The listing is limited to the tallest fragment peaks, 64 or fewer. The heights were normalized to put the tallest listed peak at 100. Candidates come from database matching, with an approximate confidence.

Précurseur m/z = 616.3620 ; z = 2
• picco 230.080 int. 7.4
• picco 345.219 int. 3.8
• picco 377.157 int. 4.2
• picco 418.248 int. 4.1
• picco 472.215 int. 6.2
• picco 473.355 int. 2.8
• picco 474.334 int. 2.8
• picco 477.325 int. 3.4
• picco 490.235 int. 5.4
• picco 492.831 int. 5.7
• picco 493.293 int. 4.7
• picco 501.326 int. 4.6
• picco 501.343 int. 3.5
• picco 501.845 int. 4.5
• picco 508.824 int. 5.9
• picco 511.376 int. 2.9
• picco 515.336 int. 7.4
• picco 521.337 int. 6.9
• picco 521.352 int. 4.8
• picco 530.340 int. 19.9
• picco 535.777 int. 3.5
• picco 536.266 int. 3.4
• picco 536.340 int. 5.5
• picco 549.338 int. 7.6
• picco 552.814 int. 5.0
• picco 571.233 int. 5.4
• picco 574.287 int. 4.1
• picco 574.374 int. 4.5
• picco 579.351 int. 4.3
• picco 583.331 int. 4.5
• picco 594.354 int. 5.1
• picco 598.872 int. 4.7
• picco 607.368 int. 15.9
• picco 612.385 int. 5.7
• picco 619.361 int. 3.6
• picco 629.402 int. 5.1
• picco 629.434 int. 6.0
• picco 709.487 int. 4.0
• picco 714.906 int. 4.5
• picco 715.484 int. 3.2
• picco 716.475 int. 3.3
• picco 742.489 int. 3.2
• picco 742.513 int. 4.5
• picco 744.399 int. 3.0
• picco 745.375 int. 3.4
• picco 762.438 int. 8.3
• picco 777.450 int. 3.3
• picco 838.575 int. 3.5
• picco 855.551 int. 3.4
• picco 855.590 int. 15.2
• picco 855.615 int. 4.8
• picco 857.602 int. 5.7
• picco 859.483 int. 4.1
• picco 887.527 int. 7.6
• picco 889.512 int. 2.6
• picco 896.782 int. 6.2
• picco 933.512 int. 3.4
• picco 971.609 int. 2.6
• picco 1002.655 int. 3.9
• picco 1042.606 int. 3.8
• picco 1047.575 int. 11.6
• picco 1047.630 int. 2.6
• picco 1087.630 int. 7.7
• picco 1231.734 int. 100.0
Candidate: (cam)-DGFIIRKPTK
Est. probability: 65%
Other candidates: D(cam)GFIIRKPTK, probability 25%
Same sequence; the site is what is uncertain.
Peak annotations (top candidate):
y3 345.22
y5 629.40
y6 742.49
y7 855.59
y8 1002.66
y9^2+ 530.34
b2 230.08
b4 490.24
b7 887.53
y5-NH3 612.39
y7-NH3 838.58
y8-H2O^2+ 492.83
y9-H2O^2+ 521.34
b4-H2O 472.22
p-H2O^2+ 607.37
p 1231.73
internal IIRK 511.38

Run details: The material is from Arabidopsis thaliana. Sample conditions: material: seedlings; time: 10 days; extract: anti-GFP immunoprecipitation. Proteolysis: trypsin. Spectra were acquired by CID fragmentation; the instrument was timsTOF Pro.